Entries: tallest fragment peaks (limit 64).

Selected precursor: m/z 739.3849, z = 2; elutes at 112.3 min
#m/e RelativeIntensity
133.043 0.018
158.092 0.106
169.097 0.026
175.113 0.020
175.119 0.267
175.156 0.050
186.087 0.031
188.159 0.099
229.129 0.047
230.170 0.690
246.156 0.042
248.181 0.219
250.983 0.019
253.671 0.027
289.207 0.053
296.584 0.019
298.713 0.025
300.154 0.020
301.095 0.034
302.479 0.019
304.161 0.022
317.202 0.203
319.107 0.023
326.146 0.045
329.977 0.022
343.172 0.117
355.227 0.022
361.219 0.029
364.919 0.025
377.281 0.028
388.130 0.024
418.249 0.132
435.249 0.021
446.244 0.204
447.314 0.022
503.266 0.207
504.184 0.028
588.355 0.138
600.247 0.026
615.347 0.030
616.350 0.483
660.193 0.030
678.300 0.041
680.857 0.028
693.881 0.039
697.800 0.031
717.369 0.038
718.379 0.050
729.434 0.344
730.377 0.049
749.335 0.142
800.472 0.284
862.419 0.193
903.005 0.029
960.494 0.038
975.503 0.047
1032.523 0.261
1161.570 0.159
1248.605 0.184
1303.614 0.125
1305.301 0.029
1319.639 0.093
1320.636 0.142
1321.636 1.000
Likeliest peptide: (+229.16)-SEGLLAC(+57.02)GTNAR (prob. 0.99)
Modified residues: a TMT 6/10/11-plex tag on the N-terminus and carbamidomethylation on C7
Formula: C57[13C]4H105N18[15N]O21S
Monoisotopic mass: 1476.7558 Da
Error: -0.4 ppm
Explained intensity: 62%
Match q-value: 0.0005
Protein match: Semaphorin-7A (SEMA7A, O75326)
Location: 137-148
Protein's organism: Homo sapiens
Measured neutral mass: 1476.755 Da
Order not shown by the fragments: G8-N10
What each peak is: imm C(cam) = 133.043 | y1-NH3+ = 158.092 | y1+ = 175.119 | internal-NA = 186.087 | y2-NH3+ = 229.129 | intact tag = 230.170 | y2+ = 246.156 | a1+ = 289.207 | internal-EGL = 300.154 | internal-C(+57.02)GT-H2O = 301.095 | b1+ = 317.202 | internal-C(+57.02)GT = 319.107 | y3-NH3+ = 343.172 | a2+ = 418.249 | b2+ = 446.244 | b3+ = 503.266 | a4+ = 588.355 | b4+ = 616.350 | y6+ = 678.300 | b5+ = 729.434 | precursor-H2O++ = 730.377 | y7+ = 749.335 | b6+ = 800.472 | y8+ = 862.419 | b7+ = 960.494 | y9+ = 975.503 | y10+ = 1032.523 | y11+ = 1161.570

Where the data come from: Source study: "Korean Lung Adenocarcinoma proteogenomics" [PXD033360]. The sample was obtained from Homo sapiens. Protease: trypsin. Acquired on Q Exactive with HCD.